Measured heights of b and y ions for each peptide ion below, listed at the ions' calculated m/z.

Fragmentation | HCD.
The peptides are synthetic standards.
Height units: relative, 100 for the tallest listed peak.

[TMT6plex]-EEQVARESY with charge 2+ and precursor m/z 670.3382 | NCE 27
182.081	24 <y1>
269.113	37 <y2>
359.213	45 <b1>
471.764	95 <b6^2+>
488.255	63 <b2>
536.285	86 <b7^2+>
554.257	17 <y4>
579.801	82 <b8^2+>
616.314	57 <b3>
625.294	21 <y5>
715.382	100 <b4>
724.362	27 <y6>
786.419	74 <b5>
852.421	79 <y7>
981.464	81 <y8>

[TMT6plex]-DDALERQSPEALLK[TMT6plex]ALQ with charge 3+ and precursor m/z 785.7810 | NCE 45
147.076	28 <y1>
260.160	9 <y2>
345.197	42 <b1>
460.224	100 <b2>
465.248	14 <b6^2+>
529.277	3 <b7^2+>
531.261	66 <b3>
572.793	6 <b8^2+>
621.320	3 <b9^2+>
644.345	50 <b4>
685.841	35 <b10^2+>
688.456	13 <y4>
721.360	33 <b11^2+>
773.388	35 <b5>
777.902	23 <b12^2+>
791.978	2 <y12^2+>
801.540	8 <y5>
834.444	8 <b13^2+>
914.624	2 <y6>
929.489	6 <b6>
948.559	3 <y15^2+>
985.661	4 <y7>
1013.073	1 <b14^2+>
1057.548	2 <b7>
1144.580	2 <b8>
1211.756	3 <y9>
1370.675	6 <b10>
1441.712	2 <b11>
1554.796	2 <b12>
1667.880	3 <b13>

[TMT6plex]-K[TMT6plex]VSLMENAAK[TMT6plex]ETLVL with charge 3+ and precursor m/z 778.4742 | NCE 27
231.170	50 <y2>
387.268	20 <b3^2+>
443.810	30 <b4^2+>
509.330	60 <b5^2+>
573.852	70 <b6^2+>
574.345	30 <y5>
630.873	80 <b7^2+>
666.391	100 <b8^2+>
701.910	50 <b9^2+>
880.539	40 <b10^2+>
931.603	30 <y6>
945.060	20 <b11^2+>
995.584	30 <b12^2+>
1002.640	30 <y7>
1052.126	50 <b13^2+>
1073.677	10 <y8>
1187.720	20 <y9>

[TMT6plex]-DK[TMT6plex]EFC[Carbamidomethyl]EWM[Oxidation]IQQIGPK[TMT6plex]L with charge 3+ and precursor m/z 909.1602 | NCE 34
293.710	2 <y3^2+>
322.221	1 <y4^2+>
345.197	15 <b1>
351.731	2 <b2^2+>
416.252	9 <b3^2+>
489.360	5 <y2>
489.787	6 <b4^2+>
569.802	16 <b5^2+>
586.413	35 <y3>
634.323	72 <b6^2+>
643.434	100 <y4>
702.455	2 <b2>
727.363	53 <b7^2+>
756.518	31 <y5>
800.881	38 <b8^2+>
831.498	6 <b3>
857.423	9 <b9^2+>
884.577	12 <y6>
921.452	7 <b10^2+>
978.566	5 <b4>
985.481	5 <b11^2+>
1012.635	7 <y7>
1125.719	4 <y8>
1138.597	2 <b5>
1267.639	9 <b6>
1453.719	5 <b7>
1600.754	1 <b8>

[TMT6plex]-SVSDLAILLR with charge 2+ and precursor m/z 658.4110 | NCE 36
175.119	62 <y1>
288.203	7 <y2>
317.202	25 <b1>
401.287	8 <y3>
416.271	14 <b2>
503.303	7 <b3>
514.371	4 <y4>
585.408	8 <y5>
618.330	80 <b4>
698.492	80 <y6>
731.414	36 <b5>
802.451	100 <b6>
813.519	7 <y7>
900.551	20 <y8>
915.535	55 <b7>
999.620	16 <y9>
1028.619	21 <b8>
1141.703	11 <b9>

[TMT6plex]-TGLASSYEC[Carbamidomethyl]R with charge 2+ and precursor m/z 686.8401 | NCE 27
175.119	21 <y1>
331.218	22 <b1>
335.150	100 <y2>
388.239	7 <b2>
464.192	2 <y3>
501.323	11 <b3>
572.361	13 <b4>
627.255	2 <y4>
659.393	7 <b5>
714.288	3 <y5>
746.425	8 <b6>
801.320	5 <y6>
872.357	7 <y7>
909.488	6 <b7>
985.441	1 <y8>
1038.531	28 <b8>
1042.462	9 <y9>
1198.561	3 <b9>